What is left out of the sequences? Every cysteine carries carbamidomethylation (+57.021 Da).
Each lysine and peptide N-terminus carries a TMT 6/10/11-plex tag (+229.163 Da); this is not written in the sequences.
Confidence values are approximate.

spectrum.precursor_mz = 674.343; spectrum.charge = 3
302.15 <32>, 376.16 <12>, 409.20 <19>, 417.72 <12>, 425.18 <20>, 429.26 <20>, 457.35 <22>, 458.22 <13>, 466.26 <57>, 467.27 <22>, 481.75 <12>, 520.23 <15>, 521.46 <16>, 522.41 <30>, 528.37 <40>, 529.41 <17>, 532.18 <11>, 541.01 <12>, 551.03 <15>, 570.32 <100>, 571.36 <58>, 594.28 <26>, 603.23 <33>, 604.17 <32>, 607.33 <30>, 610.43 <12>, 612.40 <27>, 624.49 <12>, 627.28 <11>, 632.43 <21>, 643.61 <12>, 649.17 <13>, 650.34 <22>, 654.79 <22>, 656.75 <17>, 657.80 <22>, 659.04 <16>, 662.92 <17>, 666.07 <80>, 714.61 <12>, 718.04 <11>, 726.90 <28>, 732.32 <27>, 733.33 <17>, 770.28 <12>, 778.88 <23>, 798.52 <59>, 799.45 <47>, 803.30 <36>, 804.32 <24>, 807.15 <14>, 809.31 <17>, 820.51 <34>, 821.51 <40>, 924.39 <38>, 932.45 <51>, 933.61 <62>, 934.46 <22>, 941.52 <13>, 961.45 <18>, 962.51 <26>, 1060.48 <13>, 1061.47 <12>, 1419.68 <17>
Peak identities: 409.20: y3; 466.26: y4; 603.23: y5; 302.15: y5^2+; 732.32: y6; 803.30: y7; 932.45: y8; 1060.48: y9; 612.40: y10^2+; 457.35: b2; 570.32: b3; 798.52: b5; 961.45: b6; 778.88: b11^2+; 807.15: b12^2+; 924.39: b14^2+; 429.26: a2; 467.27: y4 iso1
Match: NLLPMYQEAEHGSFR (confidence 99%)
Elemental formula: C87[13C]4H138N23[15N]O26S | Calculated monoisotopic mass: 2020.0039 Da | Share of listed intensity explained: 37% | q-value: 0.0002 | Organism: Homo sapiens | Observed mass: 2020.007 Da | Order taken from the database: N1-L2, P4-M5, S13-F14

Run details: The biological source of the sample is Homo sapiens. Recorded for this sample: run type: fraction series; strain: Jurkat; material: cells; health: T-cell acute lymphoblastic leukemia cell line; time: 4 hours; tmt channels: vehicle (DMSO) x3, ALV1 1 µM, ALV2 1 µM; fraction: 5. Enzyme: trypsin. Acquisition details: instrument Orbitrap Fusion Lumos, fragmentation CID. Low-resolution MS/MS; allow 0.5 m/z on fragment masses.